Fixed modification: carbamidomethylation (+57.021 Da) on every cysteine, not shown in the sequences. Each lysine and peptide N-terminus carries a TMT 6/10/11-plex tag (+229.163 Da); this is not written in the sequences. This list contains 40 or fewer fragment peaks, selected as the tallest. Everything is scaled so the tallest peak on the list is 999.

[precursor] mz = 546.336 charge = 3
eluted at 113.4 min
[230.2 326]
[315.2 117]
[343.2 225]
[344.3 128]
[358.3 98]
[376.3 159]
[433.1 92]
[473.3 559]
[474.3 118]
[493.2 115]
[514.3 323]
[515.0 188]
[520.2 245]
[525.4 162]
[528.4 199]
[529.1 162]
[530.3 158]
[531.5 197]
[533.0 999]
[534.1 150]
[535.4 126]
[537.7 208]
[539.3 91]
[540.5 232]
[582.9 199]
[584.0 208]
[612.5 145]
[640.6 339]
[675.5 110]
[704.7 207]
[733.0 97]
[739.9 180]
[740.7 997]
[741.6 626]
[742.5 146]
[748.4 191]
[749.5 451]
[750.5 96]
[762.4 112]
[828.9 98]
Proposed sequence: QIGFSFVRPK
Confidence: near certain
Modified residues: only the fixed ones
Formula: C72[13C]8H127N17[15N]2O17
Calculated monoisotopic mass: 1635.9866 Da
Matched intensity: 27%
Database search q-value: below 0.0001
Protein: Pleckstrin homology domain-containing family M member 1 (PLEKHM1, Q9Y4G2)
Position in protein: 837-846
Protein's organism: Homo sapiens
Neutral mass: 1635.986 Da
Order not shown by the fragments: F6-V7
Fragment ions:
* 376.3 = y1
* 473.3 = y2
* 315.2 = y3^2
* 584.0 = y8^2
* 640.6 = y9^2
* 358.3 = b1
* 528.4 = b3
* 675.5 = b4
* 762.4 = b5
* 582.9 = b8^2
* 612.5 = y3-NH3
* 540.5 = prec-H2O^3
* 474.3 = y2 13C

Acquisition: Source species: Homo sapiens. Protein digestion was performed with trypsin. Acquisition: CID on Orbitrap Fusion. The fragment scans are low resolution (about ±0.5 m/z).